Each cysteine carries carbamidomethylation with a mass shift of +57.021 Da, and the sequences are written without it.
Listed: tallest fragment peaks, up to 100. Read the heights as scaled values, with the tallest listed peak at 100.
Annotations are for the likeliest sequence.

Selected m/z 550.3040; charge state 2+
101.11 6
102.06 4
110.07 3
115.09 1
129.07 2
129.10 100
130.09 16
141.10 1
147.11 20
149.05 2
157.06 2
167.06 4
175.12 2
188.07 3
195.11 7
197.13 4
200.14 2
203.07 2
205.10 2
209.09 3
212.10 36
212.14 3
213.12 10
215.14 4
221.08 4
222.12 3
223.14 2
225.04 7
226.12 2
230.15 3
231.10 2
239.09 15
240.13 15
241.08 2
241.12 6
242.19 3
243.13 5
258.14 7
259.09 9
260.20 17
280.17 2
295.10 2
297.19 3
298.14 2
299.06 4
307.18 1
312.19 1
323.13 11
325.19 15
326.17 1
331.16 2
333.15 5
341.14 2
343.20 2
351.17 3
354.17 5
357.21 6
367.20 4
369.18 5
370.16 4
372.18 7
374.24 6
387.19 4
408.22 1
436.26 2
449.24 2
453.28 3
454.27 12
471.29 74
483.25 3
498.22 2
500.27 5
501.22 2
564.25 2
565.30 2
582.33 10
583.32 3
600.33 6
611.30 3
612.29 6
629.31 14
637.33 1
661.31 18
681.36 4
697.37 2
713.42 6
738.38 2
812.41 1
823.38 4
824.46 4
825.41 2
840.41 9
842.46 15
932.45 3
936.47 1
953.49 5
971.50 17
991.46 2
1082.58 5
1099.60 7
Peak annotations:
| m/z | ion |
|---|---|
| 129.10 | y1-H2O+ |
| 471.29 | y4+ |
| 212.10 | internal-PN |
| 147.11 | y1+ |
| 260.20 | y2+ |
| 971.50 | y8+ |
| 130.09 | y1-NH3+ |
| 325.19 | internal-PNL |
| 240.13 | b2-H2O+ |
| 842.46 | y7+ |
| 629.31 | b5+ |
| 454.27 | y4-NH3+ |
| 323.13 | internal-EPN-H2O |
| 582.33 | y5-H2O+ |
| 840.41 | b7+ |
| 259.09 | internal-EE |
| 1099.60 | p+ |
| 258.14 | b2+ |
| 372.18 | internal-EEI |
| 600.33 | y5+ |
| 713.42 | y6+ |
| 101.11 | a1+ |
| 241.12 | b2-NH3+ |
| 374.24 | y3+ |
| 357.21 | y6++ |
| 612.29 | b5-NH3+ |
| 354.17 | internal-EEI-H2O |
| 243.13 | internal-EI |
| 369.18 | b3-H2O+ |
| 953.49 | b8+ |
| 500.27 | b4+ |
| 102.06 | E immonium |
| 215.14 | internal-EI-CO |
| 387.19 | b3+ |
| 823.38 | b7-NH3+ |
| 370.16 | b3-NH3+ |
| 230.15 | a2+ |
| 242.19 | y2-H2O+ |
| 611.30 | b5-H2O+ |
| 453.28 | y4-H2O+ |
| 483.25 | b4-NH3+ |
| 231.10 | internal-EE-CO |
| 341.14 | internal-EPN |
| 241.08 | internal-EE-H2O |
| 501.22 | internal-EEIE |
| 812.41 | a7+ |
| 936.47 | b8-NH3+ |
Call: KEEIEPNLK
Reliability: 0.99
Lower-ranked matches: none found
Precursor mass error: +1.2 ppm; Explained intensity: 75%; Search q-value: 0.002; From protein: Ketol-acid reductoisomerase (NADP(+)) (ilvC, Q9HVA2); Location: 90-98; Organism: Pseudomonas aeruginosa; Neutral mass: 1098.593 Da; Specificity: one end was not made by the enzyme; Residues whose order the peaks leave open: none

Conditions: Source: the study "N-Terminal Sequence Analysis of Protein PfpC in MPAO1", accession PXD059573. Organism: Pseudomonas aeruginosa PAO1. Conditions of this sample: strain: MPAO1; extract: in-gel protease digest. Enzyme: chymotrypsin. Spectra were acquired on Q Exactive HF.